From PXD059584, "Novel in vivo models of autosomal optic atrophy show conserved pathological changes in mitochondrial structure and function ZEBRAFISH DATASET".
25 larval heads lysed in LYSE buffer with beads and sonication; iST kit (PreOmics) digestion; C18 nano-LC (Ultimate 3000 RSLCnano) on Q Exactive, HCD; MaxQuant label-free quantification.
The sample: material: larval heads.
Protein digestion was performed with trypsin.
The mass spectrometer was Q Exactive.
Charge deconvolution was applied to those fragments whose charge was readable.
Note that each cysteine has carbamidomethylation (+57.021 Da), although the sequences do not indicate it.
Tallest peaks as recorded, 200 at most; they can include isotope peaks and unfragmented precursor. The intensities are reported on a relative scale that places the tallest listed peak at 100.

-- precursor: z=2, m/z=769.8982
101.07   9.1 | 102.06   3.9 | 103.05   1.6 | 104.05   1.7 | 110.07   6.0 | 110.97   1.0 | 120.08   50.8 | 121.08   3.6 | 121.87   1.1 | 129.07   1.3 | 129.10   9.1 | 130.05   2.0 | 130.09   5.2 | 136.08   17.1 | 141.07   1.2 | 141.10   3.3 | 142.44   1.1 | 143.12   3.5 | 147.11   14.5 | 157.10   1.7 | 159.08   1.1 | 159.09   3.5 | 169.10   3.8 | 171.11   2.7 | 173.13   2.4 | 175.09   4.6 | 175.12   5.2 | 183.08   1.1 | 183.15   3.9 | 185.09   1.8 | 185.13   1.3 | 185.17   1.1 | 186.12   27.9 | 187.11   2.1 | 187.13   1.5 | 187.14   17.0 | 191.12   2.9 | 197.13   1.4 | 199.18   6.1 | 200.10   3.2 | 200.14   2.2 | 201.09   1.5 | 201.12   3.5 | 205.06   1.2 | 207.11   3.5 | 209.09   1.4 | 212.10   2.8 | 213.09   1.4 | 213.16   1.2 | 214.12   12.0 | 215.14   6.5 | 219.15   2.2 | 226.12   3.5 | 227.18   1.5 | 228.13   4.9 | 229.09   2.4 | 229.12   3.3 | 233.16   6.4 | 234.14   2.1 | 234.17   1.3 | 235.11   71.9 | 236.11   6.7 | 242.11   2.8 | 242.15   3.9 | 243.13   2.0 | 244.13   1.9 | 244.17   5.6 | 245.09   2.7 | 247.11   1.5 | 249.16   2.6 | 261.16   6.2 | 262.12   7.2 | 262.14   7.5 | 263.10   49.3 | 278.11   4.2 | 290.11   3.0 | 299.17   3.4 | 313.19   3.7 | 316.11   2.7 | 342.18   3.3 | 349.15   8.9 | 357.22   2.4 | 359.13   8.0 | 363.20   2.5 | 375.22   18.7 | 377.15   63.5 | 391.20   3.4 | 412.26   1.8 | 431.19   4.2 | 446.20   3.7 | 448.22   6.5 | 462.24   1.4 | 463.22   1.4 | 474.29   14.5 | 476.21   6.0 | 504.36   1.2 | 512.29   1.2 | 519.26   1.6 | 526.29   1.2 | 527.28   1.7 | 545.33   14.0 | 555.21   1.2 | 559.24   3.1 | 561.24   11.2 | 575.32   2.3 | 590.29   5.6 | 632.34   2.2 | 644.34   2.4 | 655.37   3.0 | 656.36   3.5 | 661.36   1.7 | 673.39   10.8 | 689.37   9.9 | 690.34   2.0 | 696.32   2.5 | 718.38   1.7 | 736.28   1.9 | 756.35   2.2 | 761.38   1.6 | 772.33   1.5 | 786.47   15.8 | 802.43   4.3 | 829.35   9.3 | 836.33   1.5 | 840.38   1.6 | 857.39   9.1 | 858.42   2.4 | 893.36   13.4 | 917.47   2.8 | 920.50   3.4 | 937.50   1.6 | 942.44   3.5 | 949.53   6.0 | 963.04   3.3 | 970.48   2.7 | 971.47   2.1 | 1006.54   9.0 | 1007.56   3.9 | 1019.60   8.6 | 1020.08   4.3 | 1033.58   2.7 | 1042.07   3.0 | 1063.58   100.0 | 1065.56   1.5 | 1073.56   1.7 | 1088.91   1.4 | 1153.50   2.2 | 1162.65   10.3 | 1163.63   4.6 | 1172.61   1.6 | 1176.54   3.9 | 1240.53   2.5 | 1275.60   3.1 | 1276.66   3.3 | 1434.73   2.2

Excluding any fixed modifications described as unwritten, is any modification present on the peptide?
No, nothing to report.

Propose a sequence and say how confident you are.
  DFNVGGYIQAVLDK 99%

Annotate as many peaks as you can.
101.07: immonium Q, 120.08: immonium F, 121.08: immonium F+i, 129.10: y1-H2O, 130.09: y1-NH3, 136.08: immonium Y, 143.12: AV-CO internal, 147.11: y1, 157.10: VG internal, 171.11: AV internal, 185.17: VL-CO internal, 186.12: NV-CO internal, 187.13: NV-CO internal+i, 200.10: QA internal, 201.12: LD-CO internal, 213.16: VL internal, 214.12: NV internal, 229.12: LD internal, 235.11: a2, 236.11: a2+i, 242.15: IQ internal, 244.13: y2-H2O, 245.09: b2-H2O, 262.14: y2, 263.10: b2, 278.11: GGY internal, 299.17: QAV internal, 313.19: IQA internal, 349.15: a3, 357.22: y3-H2O, 359.13: b3-H2O, 375.22: y3, 377.15: b3, 391.20: GGYI internal, 412.26: IQAV internal, 448.22: a4, 474.29: y4, 476.21: b4, 545.33: y5, 655.37: y6-H2O, 656.36: y6-NH3, 673.39: y6, 761.38: precursor-NH3^2, 786.47: y7, 949.53: y8, 1063.58: y10, 1162.65: y11

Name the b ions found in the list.
b2, b3 and b4.